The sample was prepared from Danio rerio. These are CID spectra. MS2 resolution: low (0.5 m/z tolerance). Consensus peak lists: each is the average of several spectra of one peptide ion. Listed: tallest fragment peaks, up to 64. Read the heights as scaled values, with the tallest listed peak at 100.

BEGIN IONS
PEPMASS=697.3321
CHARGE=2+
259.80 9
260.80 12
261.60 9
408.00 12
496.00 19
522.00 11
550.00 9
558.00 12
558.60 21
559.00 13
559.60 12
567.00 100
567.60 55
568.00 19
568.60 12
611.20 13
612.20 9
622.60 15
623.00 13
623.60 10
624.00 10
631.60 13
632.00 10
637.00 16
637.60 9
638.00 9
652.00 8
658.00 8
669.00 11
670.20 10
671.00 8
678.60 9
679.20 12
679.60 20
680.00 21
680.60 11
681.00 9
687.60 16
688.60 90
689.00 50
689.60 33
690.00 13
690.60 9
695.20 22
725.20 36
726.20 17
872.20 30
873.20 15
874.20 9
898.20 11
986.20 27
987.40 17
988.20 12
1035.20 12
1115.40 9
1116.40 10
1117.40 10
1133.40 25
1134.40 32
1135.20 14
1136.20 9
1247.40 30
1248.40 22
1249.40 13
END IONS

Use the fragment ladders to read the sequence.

Taking the precursor at m/z 697.3321 with its charge of 2+, we get a neutral mass of 1392.650 Da.

y ions, from the C-terminus, starting at water plus a proton (19.018):
y? 496.00: +476.98 = an unread stretch
y? 611.20: +115.20 = D
y? 725.20: +114.00 = N
y? 872.20: +147.00 = F
y? 986.20: +114.00 = N
y? 1133.40: +147.20 = F
Difference between MH+ and the last y ion: 260.26 = a gap that could be E + M, or F + L/I, or L/I + M(+15.99), or P + Y

b series, N-terminal residue first, counted from a proton (1.007):
b2 260.80: +259.79 = a gap that could be E + M, or F + L/I, or L/I + M(+15.99), or P + Y
b3 408.00: +147.20 = F
b4 522.00: +114.00 = N
b5 669.00: +147.00 = F
b7 898.20: +229.20 = a gap that could be D + N, or K/Q + T
b8 1035.20: +137.00 = H
b9 1134.40: +99.20 = V
b10 1247.40: +113.00 = L/I
MH+ less water exceeds the last b ion by 128.25, corresponding to K/Q

Result: [259.79]FNFNDHVL(K/Q), incomplete where a mass is shown. L stands for leucine or isoleucine, which have the same mass.

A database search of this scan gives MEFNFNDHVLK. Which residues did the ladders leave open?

ME accounts for the 259.79 gap (calc. 260.083).
The peptide's calculated mass is 1392.650 Da.

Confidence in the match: 0.99
Interpreted peaks: y4 (496.00), y5 (611.20), y6 (725.20), y7 (872.20), y8 (986.20), y9 (1133.40), y9^2+ (567.00), y10^2+ (631.60), b2 (260.80), b3 (408.00), b4 (522.00), b5 (669.00), b7 (898.20), b8 (1035.20), b9 (1134.40), b10 (1247.40), y9-H2O (1115.40), b5-NH3 (652.00), y9-NH3 or b9-H2O (1116.40), precursor-NH3^2+ (689.00), y6 isotope (726.20), y7 isotope (873.20), b10 isotope (1248.40)